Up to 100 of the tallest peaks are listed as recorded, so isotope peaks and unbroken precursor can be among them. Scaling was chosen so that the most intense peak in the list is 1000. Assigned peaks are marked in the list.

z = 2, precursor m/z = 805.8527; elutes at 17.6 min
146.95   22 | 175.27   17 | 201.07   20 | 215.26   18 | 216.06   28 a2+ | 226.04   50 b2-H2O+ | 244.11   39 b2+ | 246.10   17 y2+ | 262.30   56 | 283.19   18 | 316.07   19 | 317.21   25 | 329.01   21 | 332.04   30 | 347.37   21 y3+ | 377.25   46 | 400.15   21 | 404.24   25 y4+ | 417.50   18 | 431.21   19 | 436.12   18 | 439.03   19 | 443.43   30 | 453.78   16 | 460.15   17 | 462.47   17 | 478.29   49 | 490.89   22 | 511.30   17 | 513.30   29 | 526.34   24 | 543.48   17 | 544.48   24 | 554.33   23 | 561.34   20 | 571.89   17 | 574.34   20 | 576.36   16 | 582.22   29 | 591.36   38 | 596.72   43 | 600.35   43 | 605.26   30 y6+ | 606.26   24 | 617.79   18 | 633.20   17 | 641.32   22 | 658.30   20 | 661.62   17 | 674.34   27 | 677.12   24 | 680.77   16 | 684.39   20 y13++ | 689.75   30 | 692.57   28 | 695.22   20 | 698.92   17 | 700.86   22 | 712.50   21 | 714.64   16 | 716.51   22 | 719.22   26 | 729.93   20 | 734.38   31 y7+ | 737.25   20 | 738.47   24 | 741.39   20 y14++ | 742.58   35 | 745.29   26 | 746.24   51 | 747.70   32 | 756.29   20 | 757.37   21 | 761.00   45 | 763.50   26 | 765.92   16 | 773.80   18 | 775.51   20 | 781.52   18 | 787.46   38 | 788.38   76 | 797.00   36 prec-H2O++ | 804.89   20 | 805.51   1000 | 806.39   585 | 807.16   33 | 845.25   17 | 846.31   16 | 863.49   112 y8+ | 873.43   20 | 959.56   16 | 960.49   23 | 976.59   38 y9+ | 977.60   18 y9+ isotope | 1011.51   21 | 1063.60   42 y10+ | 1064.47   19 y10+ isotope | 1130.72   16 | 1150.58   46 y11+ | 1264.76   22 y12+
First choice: ENCNSSIEENSGTVK [0.99]
PTMs: none; Formula: C62H103N19O29S; Calculated mass: 1609.6890 Da; Precursor mass error: +1.2 ppm; Intensity explained: 15%; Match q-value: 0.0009; From protein: Nestin (Nes, Q6P5H2); Taxon: Mus musculus; Measured neutral mass: 1609.691 Da

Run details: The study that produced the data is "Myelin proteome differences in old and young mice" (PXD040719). Sample from Mus musculus. Sample conditions: strain: C57BL/6J; material: sciatic nerve myelin fraction (pooled nerves); extract: myelin isolated by sucrose gradient ultracentrifugation. The digesting enzyme was trypsin. The mass spectrometer used was Orbitrap Fusion Lumos, with HCD as the fragmentation method. Expect fragment mass errors of up to 0.5 m/z.